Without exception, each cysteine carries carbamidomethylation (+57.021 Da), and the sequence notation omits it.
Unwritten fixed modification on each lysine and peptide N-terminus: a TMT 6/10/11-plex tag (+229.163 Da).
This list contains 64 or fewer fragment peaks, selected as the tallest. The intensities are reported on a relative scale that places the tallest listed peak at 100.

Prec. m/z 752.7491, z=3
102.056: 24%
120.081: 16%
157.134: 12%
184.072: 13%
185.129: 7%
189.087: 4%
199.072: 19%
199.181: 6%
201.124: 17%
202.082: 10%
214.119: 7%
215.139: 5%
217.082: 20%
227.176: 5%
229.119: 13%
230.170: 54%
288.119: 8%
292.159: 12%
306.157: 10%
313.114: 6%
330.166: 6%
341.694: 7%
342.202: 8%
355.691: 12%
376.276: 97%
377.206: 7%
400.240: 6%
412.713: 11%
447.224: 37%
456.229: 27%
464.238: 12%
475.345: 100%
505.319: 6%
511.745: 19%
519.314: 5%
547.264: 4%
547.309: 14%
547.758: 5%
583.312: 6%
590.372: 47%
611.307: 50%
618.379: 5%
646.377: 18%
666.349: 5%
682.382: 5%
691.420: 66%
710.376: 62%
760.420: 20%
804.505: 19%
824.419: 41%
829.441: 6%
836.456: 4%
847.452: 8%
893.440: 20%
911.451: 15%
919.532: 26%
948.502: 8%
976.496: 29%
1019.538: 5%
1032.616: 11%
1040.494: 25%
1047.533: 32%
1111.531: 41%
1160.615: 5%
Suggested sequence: M(ox)SFVNSEAILDITDVK (99%)
Modifications: oxidation on M1 | Formula: C94[13C]8H168N20[15N]2O32S | Explained intensity: 84% | Protein match: Titin (Ttn, A2ASS6) | Precursor neutral mass: 2255.225 Da
Fragment assignments: immonium E (102.056), immonium F (120.081), int(AI-CO) (157.134), int(NS-H2O) (184.072), int(AI) (185.129), int(SE-CO) (189.087), int(SE-H2O) (199.072), int(IL-CO) (199.181), int(LD-CO) (201.124), int(NS) (202.082), int(VN) (214.119), int(IT) (215.139), int(SE) (217.082), int(IL) (227.176), int(LD) (229.119), intact tag (230.170), int(SEA) (288.119), int(DIT) (330.166), int(ILD) (342.202), y1 (376.276), b1 (377.206), b2-CH4SO (400.240), b2 (464.238), y2 (475.345), b3-CH4SO (547.309), a3 (583.312), y3 (590.372), b3 (611.307), b4-CH4SO (646.377), a4 (682.382), y4 (691.420), b4 (710.376), b5-CH4SO (760.420), y5 (804.505), b5 (824.419), b6-CH4SO (847.452), b6-H2O (893.440), b6 (911.451), y6 (919.532), b7-CH4SO (976.496), y7 (1032.616), b7 (1040.494), b8-CH4SO (1047.533), b8 (1111.531), b9-CH4SO (1160.615)

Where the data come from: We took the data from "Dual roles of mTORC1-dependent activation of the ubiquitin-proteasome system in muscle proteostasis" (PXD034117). Sample origin: Mus musculus. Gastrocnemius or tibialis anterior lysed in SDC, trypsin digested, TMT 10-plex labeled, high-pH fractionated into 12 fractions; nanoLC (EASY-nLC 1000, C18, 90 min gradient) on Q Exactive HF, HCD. Sample conditions: material: skeletal muscle. enzyme=trypsin. Tandem mass spectra were obtained on Q Exactive HF.